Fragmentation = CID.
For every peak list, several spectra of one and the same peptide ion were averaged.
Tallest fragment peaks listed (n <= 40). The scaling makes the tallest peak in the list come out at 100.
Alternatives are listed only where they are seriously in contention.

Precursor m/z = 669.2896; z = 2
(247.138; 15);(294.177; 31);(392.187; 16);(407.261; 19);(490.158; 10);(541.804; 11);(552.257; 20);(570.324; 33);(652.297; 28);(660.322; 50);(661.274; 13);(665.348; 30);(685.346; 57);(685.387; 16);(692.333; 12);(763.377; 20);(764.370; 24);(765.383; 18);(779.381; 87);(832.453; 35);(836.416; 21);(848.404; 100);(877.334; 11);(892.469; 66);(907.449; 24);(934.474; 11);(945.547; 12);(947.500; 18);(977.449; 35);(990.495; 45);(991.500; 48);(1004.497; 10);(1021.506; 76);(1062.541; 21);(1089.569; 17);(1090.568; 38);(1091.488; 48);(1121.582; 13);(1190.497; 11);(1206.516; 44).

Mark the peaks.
{"y2": 294.18, "y3": 407.26, "b4": 490.16, "y4": 570.32, "y5": 685.35, "y6": 848.40, "y7": 977.45, "y8": 1091.49, "y9": 1206.52}

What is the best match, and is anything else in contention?
MDNEYDYLFK (near certain)